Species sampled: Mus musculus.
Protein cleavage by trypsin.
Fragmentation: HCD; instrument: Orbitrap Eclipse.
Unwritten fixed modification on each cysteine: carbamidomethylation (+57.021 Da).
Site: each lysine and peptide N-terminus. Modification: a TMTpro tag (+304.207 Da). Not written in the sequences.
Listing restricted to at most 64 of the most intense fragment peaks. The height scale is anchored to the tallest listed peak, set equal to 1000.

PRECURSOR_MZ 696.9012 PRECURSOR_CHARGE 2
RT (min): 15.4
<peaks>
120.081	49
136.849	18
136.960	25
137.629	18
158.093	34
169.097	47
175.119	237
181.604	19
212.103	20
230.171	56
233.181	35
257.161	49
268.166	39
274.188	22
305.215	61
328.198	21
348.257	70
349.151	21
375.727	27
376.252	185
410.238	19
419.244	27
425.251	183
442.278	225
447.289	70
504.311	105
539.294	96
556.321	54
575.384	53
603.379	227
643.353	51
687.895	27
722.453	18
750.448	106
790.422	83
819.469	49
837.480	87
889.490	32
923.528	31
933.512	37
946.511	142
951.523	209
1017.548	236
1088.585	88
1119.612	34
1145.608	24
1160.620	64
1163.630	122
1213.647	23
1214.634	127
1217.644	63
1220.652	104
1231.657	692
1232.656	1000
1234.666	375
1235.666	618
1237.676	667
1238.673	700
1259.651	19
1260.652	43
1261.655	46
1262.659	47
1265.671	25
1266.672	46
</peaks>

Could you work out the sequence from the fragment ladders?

Taking the precursor at m/z 696.9012 with its charge of 2+, we get a neutral mass of 1391.788 Da.

From the C-terminus, the y series, with water plus one proton (19.018) as its origin:
y1 175.119: +156.101 = R
y2 274.188: +99.069 = V
y4 442.278: +168.090 = a gap, perhaps A + P
y5 556.321: +114.043 = N
y6 643.353: +87.032 = S
y7 790.422: +147.069 = F
y8 889.490: +99.068 = V
y9 946.511: +57.021 = G
y10 1017.548: +71.037 = A
Step from the final y ion to the whole peptide (MH+): 375.25 = A with the terminal +304.21

b ions, from the N-terminus, starting at a proton (1.007):
b1 376.252: +375.245 = A with the terminal +304.21
b2 447.289: +71.037 = A
b3 504.311: +57.022 = G
b4 603.379: +99.068 = V
b5 750.448: +147.069 = F
b6 837.480: +87.032 = S
b7 951.523: +114.043 = N
b9 1119.612: +168.089 = a gap, perhaps A + P
MH+ - H2O - last b ion: 255.17 = a gap, perhaps R + V

What the steps support is AAGVFSN[168.089 Da]VR; they leave the rest open.

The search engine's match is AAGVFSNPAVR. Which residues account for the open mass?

168.089 = PA (calculated 168.090)
Peptide mass: 1391.785 Da (calculated).

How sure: 99%
What each peak is:
- immonium F, 120.081
- y1-NH3, 158.093
- y1, 175.119
- y2-NH3, 257.161
- int. PAV, 268.166
- y2, 274.188
- whole tag, 305.215
- y3-NH3, 328.198
- a1, 348.257
- int. FSN, 349.151
- b1, 376.252
- y4-NH3, 425.251
- y4, 442.278
- b2, 447.289
- b3, 504.311
- y5-NH3, 539.294
- y5, 556.321
- a4, 575.384
- b4, 603.379
- y6, 643.353
- p-H2O^2, 687.895
- a5, 722.453
- b5, 750.448
- y7, 790.422
- b6-H2O, 819.469
- b6, 837.480
- y8, 889.490
- a7, 923.528
- b7-H2O, 933.512
- y9, 946.511
- b7, 951.523
- y10, 1017.548
- b9, 1119.612